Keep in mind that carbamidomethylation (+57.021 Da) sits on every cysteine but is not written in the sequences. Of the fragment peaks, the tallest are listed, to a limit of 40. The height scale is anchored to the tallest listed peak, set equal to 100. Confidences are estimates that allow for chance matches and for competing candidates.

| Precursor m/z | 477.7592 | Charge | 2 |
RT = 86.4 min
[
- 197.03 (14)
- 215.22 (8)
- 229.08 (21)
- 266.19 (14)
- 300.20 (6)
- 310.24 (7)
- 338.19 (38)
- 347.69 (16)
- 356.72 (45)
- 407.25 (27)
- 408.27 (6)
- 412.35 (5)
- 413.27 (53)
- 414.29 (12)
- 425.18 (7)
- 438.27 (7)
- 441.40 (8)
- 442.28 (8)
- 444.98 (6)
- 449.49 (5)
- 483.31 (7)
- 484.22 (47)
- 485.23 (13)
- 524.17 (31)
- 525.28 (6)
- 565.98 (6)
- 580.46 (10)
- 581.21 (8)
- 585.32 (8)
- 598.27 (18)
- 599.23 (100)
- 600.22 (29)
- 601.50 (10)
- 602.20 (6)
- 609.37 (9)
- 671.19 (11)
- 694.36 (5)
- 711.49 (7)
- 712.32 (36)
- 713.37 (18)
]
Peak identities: 215.22 -> a2+, 266.19 -> y2+, 300.20 -> y5++, 338.19 -> b3-H2O+, 347.69 -> y6-H2O++, 356.72 -> y6++, 413.27 -> y3+, 414.29 -> y3+ isotope, 484.22 -> y4+, 485.23 -> y4+ isotope, 524.17 -> b5-H2O+, 599.23 -> y5+, 600.22 -> y5+ isotope, 694.36 -> y6-H2O+, 712.32 -> y6+, 713.37 -> y6+ isotope
Putative IDs:
1. EILDAFDK(+4.03) [secure, 99%]
Mods: a SILAC label on K8; Chemical formula: C43H63[2H]4N9O15; Theoretical neutral mass: 953.5008 Da; Mass error: +3.2 ppm; Share of listed intensity explained: 67%; Cleavages seen: 5 of 7; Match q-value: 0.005; Protein's organism: Homo sapiens

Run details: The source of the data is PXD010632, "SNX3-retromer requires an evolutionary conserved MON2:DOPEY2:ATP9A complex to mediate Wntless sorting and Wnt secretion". The material is from Homo sapiens. Proteins were cut into peptides with trypsin. Acquisition details: instrument LTQ Orbitrap Velos, fragmentation CID. Low-resolution MS/MS; allow 0.5 m/z on fragment masses.